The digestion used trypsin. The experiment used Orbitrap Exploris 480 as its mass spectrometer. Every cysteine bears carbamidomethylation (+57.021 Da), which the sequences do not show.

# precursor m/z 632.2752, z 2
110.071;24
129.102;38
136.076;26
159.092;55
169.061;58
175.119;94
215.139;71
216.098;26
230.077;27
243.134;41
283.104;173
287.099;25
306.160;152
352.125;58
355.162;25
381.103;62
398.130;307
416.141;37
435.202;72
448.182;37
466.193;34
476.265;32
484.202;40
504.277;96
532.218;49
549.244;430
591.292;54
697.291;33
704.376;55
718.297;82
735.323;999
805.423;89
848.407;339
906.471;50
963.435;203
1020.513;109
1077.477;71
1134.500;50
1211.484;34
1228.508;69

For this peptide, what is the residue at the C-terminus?
That is arginine (R).

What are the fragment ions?
y_1 175.119
y_2 306.160
y_3 435.202
y_4 549.244
y_5 735.323
y_6 848.407
y_7 963.435
y_8 1077.477
y_9 1134.500
b_4 416.141
y_4-NH3 532.218
y_5-NH3 718.297
b_2-H2O 169.061
b_3-H2O 283.104
b_4-H2O 398.130
b_6-H2O 697.291
int. ND 230.077
int. GND 287.099
imm W 159.092

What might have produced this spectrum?
EGNDLWNEMR (99%)
Probably co-isolated: LENTTIDMLGR, 2+, precursor 631.82. Ions: b_2 243.134, y_4 476.265, y_5 591.292, y_6 704.376, y_7 805.423, y_8 906.471, y_9 1020.513